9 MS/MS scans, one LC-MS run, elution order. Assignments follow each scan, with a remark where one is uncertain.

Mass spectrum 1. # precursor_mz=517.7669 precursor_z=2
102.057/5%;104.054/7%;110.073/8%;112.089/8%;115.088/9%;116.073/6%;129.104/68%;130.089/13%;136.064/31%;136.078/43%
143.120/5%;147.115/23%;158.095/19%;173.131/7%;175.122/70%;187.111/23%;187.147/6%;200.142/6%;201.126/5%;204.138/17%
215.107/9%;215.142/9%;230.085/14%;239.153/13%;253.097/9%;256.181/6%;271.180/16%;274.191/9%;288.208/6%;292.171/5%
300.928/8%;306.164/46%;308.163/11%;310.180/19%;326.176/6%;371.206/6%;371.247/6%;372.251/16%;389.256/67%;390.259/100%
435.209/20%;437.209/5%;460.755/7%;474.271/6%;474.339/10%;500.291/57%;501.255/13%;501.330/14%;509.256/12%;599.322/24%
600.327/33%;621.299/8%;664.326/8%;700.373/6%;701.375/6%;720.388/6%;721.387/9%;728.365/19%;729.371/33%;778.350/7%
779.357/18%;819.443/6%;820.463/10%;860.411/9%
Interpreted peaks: 102.06 -> immonium E, 104.05 -> immonium M, 112.09 -> immonium R-NH3, 158.10 -> y(1)-NH3, 175.12 -> y(1), 239.15 -> b(2)-NH3, 256.18 -> b(2), 306.16 -> y(2), 371.21 -> b(3), 435.21 -> y(3), 599.32 -> b(5), 600.33 -> b(5) iso1, 700.37 -> a(6), 701.38 -> a(6) iso1, 728.37 -> b(6), 729.37 -> b(6) iso1, 778.35 -> y(6), 779.36 -> y(6) iso1
Putative peptide: VRDIDEMR as its M+1 isotope, 0.98
Elemental formula: C41H72N14O15S
Bond coverage: 5 of 7

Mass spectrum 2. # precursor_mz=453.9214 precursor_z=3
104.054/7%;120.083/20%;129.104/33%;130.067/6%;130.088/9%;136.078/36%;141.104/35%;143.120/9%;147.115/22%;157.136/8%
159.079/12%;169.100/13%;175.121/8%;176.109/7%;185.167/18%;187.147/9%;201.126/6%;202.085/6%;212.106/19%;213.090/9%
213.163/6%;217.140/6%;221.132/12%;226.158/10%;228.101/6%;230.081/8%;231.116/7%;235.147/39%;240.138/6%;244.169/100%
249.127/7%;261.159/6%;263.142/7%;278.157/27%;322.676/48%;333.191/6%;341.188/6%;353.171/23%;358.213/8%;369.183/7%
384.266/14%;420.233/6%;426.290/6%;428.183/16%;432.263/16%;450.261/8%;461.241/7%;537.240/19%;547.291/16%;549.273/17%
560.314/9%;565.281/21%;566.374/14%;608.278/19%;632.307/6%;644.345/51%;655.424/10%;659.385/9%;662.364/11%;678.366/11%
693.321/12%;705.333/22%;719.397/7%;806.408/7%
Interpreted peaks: 104.05 -> immonium M, 129.10 -> y(1)-H2O, 130.09 -> y(1)-NH3, 147.12 -> y(1), 278.16 -> y(2), 353.17 -> y(7)(2+), 384.27 -> b(3), 537.24 -> y(5), 566.37 -> b(5)-H2O, 608.28 -> y(6), 655.42 -> b(6), 705.33 -> y(7)
Putative peptide: (+57.02)-KVVISAPASGDMK, 0.55; or K(+57.02)VVISAPASGDMK, 0.15

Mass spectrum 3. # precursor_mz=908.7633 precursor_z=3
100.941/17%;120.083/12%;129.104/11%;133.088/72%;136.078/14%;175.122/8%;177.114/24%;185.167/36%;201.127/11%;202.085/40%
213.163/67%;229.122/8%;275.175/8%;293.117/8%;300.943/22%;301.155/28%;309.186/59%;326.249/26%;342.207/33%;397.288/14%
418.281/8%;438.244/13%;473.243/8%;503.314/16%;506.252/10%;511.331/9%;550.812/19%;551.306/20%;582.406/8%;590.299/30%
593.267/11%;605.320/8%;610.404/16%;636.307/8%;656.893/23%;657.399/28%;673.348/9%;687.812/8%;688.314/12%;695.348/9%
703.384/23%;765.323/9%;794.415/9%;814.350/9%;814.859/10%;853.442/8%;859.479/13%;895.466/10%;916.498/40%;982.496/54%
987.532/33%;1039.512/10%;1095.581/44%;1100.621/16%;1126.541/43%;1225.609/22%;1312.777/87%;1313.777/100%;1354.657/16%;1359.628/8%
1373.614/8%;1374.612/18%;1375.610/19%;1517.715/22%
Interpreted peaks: 129.10 -> y(1)-H2O, 136.08 -> immonium Y, 275.18 -> y(3), 438.24 -> y(4), 473.24 -> b(5), 636.31 -> b(6), 695.35 -> y(6), 794.42 -> y(7), 814.35 -> b(16)(2+), 814.86 -> b(16)(2+) iso1, 895.47 -> y(8), 982.50 -> y(9), 1095.58 -> y(10)
Putative peptide: GSKAEYSSETDSDGNVISTVQEYAGK as its M+2 isotope, 0.90
Elemental formula: C113H176N30O48
Bond coverage: 9 of 25

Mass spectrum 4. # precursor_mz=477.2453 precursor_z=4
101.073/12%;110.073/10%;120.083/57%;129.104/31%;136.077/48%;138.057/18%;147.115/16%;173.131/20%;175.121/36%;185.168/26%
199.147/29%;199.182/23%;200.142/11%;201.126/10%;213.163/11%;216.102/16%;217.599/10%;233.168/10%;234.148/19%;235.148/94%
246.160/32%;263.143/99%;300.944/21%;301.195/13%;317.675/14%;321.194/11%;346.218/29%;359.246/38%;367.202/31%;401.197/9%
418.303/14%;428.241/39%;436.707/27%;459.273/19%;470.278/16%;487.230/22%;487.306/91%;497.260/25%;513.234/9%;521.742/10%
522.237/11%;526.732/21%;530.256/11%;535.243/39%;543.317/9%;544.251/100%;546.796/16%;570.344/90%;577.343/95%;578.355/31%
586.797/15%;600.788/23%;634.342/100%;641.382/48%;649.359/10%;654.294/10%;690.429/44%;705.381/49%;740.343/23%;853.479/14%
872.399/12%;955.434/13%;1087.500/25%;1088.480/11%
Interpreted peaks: 101.07 -> immonium Q, 110.07 -> immonium H, 120.08 -> immonium F, 175.12 -> y(1), 246.16 -> y(2), 317.68 -> y(5)(2+), 359.25 -> y(3), 436.71 -> b(8)(2+), 470.28 -> y(4)-NH3, 487.23 -> b(9)(2+), 487.31 -> y(4), 522.24 -> b(5)-NH3, 535.24 -> b(10)-H2O(2+), 544.25 -> b(10)(2+), 570.34 -> y(5)-CH4SO, 634.34 -> y(5), 641.38 -> y(6)-CH4SO, 654.29 -> b(6), 705.38 -> y(6), 872.40 -> b(8), 955.43 -> b(9)-H2O, 1087.50 -> b(10)
Putative peptide: DKTHGDFATNIAM(+15.99)QLAR as its M+1 isotope, 0.99
Elemental formula: C80H129N25O27S
Bond coverage: 10 of 16

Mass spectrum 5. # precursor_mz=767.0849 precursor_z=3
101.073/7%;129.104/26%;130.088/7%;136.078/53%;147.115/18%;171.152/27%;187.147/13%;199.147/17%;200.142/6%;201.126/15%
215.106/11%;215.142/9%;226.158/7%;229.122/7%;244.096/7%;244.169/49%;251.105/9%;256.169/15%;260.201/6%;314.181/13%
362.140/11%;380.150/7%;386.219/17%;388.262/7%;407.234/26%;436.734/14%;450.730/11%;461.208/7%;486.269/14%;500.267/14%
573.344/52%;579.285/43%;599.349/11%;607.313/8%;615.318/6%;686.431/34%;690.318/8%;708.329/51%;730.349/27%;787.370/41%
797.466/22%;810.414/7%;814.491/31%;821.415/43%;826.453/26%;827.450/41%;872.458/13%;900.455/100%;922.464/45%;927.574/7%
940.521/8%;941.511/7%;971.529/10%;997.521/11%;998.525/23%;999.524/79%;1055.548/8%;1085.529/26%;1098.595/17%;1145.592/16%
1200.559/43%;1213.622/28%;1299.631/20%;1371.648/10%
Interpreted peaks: 101.07 -> immonium Q, 129.10 -> y(1)-H2O, 130.09 -> y(1)-NH3, 147.12 -> y(1), 201.13 -> a(2), 229.12 -> b(2), 260.20 -> y(2), 388.26 -> y(3), 573.34 -> y(5), 599.35 -> b(5), 686.43 -> y(6), 797.47 -> y(7)-NH3, 810.41 -> b(7)-NH3, 814.49 -> y(7), 927.57 -> y(8), 940.52 -> b(8), 1055.55 -> b(9), 1371.65 -> b(12)
Putative peptide: DLKEINNLDSDNIQIGQQLK as its M+1 isotope, 0.98
Elemental formula: C97H164N28O36
Bond coverage: 11 of 19

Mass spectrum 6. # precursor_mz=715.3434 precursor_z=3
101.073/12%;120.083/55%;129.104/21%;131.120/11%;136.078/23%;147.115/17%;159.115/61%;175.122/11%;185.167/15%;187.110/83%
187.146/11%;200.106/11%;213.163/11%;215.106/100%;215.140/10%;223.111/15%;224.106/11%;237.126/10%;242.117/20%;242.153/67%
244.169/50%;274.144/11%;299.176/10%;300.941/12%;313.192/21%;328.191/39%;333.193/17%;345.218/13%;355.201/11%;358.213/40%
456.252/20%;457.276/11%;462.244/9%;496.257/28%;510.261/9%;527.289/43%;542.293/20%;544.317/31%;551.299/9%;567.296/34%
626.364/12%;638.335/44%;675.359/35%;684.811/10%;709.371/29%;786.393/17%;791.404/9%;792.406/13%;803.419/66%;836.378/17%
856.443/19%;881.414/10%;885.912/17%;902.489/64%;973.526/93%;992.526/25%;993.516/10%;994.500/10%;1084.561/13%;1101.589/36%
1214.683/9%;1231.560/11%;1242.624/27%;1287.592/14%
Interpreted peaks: 120.08 -> immonium F, 136.08 -> immonium Y, 175.12 -> y(1), 242.12 -> b(3)-H2O, 333.19 -> y(3), 355.20 -> b(4)-H2O, 496.26 -> y(4), 567.30 -> y(5), 638.34 -> y(6), 684.81 -> y(12)(2+), 709.37 -> y(7), 836.38 -> y(15)(2+), 856.44 -> y(8), 885.91 -> y(16)(2+), 1231.56 -> y(11), 1287.59 -> b(12)
Putative peptide: GTTLVMATHDMEFAAAYGTR as its M+1 isotope, 0.80; or GTTIVMATHDMEFAAAYGTR as its M+1 isotope, 0.15

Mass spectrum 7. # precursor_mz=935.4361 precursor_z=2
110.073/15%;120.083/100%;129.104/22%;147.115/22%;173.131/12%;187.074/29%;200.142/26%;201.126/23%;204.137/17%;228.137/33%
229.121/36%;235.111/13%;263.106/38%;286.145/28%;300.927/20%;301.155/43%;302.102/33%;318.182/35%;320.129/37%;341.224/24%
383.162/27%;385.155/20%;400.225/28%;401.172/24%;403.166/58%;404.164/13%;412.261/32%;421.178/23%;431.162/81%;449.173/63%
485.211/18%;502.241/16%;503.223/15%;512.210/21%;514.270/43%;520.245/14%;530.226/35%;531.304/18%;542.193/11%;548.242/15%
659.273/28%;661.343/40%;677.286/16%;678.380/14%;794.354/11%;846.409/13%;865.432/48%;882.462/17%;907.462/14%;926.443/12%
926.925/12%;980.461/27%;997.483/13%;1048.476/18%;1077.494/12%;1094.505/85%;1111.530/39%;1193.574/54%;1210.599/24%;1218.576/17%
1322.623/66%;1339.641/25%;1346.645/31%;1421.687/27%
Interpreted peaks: no ion series assigned
Putative peptide: no peptide assigned

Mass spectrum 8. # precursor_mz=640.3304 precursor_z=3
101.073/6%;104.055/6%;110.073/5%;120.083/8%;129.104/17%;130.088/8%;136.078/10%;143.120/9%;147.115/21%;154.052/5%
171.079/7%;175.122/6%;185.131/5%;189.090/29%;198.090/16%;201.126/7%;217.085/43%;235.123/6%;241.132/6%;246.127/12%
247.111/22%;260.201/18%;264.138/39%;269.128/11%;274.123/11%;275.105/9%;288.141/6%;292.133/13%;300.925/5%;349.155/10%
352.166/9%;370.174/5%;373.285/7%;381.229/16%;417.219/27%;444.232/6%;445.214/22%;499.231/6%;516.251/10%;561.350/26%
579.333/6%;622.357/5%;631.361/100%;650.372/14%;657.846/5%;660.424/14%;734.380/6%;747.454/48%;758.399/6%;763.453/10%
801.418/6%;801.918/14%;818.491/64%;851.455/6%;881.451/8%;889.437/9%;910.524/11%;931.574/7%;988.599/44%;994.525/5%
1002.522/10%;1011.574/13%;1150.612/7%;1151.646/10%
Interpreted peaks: 101.07 -> immonium Q, 104.06 -> immonium M, 110.07 -> immonium H, 120.08 -> immonium F, 129.10 -> y(1)-H2O, 130.09 -> y(1)-NH3, 147.12 -> y(1), 189.09 -> a(2), 217.09 -> b(2), 381.23 -> y(3), 657.85 -> y(10)(2+), 801.42 -> y(13)(2+), 801.92 -> y(13)(2+) iso1
Putative peptide: SEVGMVFQHFNLFPHK as its M+2 isotope, 0.65

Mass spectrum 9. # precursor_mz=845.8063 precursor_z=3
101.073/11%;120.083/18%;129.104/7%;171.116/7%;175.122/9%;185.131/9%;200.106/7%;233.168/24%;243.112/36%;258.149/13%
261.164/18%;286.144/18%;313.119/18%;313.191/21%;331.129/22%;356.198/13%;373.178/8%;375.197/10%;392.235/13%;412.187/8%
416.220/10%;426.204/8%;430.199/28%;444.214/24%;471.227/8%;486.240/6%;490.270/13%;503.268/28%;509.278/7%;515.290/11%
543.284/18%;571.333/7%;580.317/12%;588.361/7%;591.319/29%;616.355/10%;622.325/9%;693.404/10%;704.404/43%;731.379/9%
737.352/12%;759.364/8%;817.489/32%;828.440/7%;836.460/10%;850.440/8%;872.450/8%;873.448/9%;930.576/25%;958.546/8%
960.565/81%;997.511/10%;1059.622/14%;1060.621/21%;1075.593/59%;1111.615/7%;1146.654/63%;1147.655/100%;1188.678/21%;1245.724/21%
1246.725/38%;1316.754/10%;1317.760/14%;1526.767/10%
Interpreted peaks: 101.07 -> immonium Q, 120.08 -> immonium F, 175.12 -> y(1), 185.13 -> b(2), 313.19 -> b(3), 622.33 -> y(6), 737.35 -> y(7), 850.44 -> y(8), 997.51 -> y(9), 1111.62 -> y(21)(2+), 1526.77 -> y(14)
Putative peptide: IAQLAAAQIKPGDFIFIDSGTTTR as its M+1 isotope, 0.90
Elemental formula: C114H184N30O35
Bond coverage: 8 of 23

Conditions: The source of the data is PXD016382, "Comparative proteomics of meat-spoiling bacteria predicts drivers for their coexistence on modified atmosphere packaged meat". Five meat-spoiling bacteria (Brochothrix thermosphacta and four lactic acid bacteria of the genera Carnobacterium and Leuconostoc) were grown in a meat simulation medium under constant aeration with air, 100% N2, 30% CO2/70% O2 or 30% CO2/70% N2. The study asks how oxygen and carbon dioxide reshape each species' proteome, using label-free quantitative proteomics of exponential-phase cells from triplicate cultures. The sample: material: bacterial cells; medium: meat simulation medium; time: exponential growth phase. Protease used: trypsin. Fragmentation by HCD; spectra measured on Q Exactive HF-X.